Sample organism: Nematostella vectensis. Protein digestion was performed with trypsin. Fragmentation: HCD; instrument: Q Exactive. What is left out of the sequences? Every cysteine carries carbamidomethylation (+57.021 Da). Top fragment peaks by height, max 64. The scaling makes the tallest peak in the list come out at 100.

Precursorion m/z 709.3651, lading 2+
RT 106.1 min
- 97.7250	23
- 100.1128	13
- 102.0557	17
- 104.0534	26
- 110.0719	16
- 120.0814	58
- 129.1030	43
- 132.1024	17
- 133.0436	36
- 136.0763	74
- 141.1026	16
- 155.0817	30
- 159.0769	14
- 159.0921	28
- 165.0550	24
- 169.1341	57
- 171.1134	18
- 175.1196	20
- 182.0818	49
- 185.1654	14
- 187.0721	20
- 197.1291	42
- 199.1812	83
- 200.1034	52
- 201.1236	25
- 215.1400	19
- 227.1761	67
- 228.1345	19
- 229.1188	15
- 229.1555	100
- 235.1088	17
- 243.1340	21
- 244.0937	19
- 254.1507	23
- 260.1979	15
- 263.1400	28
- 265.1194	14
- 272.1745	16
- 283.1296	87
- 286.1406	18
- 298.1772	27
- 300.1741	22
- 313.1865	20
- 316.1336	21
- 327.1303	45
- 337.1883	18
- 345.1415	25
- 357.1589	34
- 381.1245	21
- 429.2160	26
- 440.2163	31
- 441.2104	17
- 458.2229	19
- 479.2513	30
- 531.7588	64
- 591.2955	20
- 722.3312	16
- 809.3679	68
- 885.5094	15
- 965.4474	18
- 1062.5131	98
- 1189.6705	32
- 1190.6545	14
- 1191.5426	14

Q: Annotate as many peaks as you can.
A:
175.1196  y1
591.2955  y5
722.3312  y6
809.3679  y7
965.4474  y9
1062.5131  y10
531.7588  y10^2
1191.5426  y11
227.1761  b2
199.1812  a2
254.1507  PGV internal
102.0557  Imm-E
104.0534  Imm-M

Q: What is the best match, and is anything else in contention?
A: LLEPGVSMGDMLR 0.99

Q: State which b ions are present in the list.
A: b2.

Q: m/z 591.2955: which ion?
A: The annotation at m/z 591.2955 is y5, which stands for the last 5 residues (GDMLR), charge 1+.

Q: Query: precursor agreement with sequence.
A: Against the calculated m/z of 709.3625, the error is +3.6 ppm.